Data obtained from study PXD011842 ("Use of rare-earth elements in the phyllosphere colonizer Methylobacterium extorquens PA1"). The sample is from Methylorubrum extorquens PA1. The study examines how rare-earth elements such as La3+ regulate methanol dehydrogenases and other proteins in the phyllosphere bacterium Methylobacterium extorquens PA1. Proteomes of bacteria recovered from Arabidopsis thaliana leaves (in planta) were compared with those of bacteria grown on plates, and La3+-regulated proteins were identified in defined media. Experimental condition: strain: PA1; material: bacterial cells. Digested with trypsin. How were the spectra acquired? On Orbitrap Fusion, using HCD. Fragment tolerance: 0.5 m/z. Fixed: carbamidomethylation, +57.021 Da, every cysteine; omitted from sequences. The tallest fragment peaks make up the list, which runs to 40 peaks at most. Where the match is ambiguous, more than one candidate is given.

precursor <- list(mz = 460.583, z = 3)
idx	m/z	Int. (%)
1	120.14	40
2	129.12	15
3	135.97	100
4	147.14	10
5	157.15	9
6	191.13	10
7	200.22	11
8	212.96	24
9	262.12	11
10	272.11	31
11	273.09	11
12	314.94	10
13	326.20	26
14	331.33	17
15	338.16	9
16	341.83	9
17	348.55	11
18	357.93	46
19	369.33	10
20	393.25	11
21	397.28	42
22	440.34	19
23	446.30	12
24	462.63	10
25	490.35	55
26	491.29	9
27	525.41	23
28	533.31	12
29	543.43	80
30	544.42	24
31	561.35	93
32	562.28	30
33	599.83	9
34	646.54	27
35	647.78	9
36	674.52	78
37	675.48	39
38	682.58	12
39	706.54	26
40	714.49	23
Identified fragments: y1 +K (147.14), y3 +LA (331.33), y4 +D (446.30), y5 +P (543.43), y6 +Y (706.54), b4 (490.35), b5 +A (561.35), b6 +I (674.52), a2 or y2-H2O (200.22), b9²⁺ or y5-H2O (525.41), imm F (120.14), b4 isotope (491.29), y5 isotope (544.42), b5 isotope (562.28), b6 isotope (675.48)
Candidate: ARFDAIYPDLAK
Match confidence: 0.99
Modified residues: none
Theoretical neutral mass: 1378.7245 Da
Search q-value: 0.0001
Order not shown by the fragments: A1-D4, L10-A11